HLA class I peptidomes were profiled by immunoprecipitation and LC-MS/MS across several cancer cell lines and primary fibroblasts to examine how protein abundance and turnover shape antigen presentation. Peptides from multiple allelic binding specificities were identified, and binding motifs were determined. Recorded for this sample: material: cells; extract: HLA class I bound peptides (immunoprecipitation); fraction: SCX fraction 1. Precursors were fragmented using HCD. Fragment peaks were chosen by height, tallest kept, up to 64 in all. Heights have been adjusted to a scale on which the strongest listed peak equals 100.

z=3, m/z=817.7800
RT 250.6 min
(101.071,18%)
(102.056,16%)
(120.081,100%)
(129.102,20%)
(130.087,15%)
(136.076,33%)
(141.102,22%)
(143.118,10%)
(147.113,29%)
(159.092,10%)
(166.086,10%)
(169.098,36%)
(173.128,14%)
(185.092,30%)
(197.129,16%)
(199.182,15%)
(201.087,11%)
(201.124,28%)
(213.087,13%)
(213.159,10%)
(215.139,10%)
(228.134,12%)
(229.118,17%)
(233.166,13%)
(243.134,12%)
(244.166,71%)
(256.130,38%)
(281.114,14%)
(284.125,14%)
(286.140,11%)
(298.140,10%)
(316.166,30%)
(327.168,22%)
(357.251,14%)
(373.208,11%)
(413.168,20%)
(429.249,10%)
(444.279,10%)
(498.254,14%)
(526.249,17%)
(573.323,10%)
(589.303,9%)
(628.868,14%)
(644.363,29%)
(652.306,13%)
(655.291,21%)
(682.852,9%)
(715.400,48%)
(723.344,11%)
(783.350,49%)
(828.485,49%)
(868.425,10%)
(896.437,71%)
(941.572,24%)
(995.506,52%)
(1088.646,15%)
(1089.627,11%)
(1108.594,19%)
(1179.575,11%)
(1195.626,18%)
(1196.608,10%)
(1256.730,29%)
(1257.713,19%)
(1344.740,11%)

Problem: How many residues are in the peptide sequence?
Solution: It has 23 residues.

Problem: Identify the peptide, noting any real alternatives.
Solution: {"DPAELEQIVLSPAFILAAESLPK": 0.99}

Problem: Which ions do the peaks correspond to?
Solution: 101.071 (Imm-Q); 102.056 (Imm-E); 120.081 (Imm-F); 129.102 (y1-H2O+); 130.087 (y1-NH3+); 141.102 (int(PA-CO)); 147.113 (y1+); 169.098 (int(PA)); 173.128 (int(LS-CO)); 185.092 (a2+); 201.087 (int(AE)); 201.124 (int(LS)); 213.087 (b2+); 213.159 (int(IV)); 215.139 (int(EL-CO)); 243.134 (int(EL)); 244.166 (y2+); 256.130 (a3+); 284.125 (b3+); 298.140 (int(PAE)); 316.166 (int(PAF)); 357.251 (y3+); 413.168 (b4+); 429.249 (int(PAFI)); 444.279 (y4+); 498.254 (a5+); 526.249 (b5+); 573.323 (y5+); 628.868 (y12++); 644.363 (y6+); 655.291 (b6+); 715.400 (y7+); 783.350 (b7+); 828.485 (y8+); 896.437 (b8+); 941.572 (y9+); 995.506 (b9+); 1088.646 (y10+); 1108.594 (b10+); 1195.626 (b11+); 1256.730 (y12+)

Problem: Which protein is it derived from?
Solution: Collagen alpha-3(VI) chain (COL6A3, P12111), residues 979 to 1001.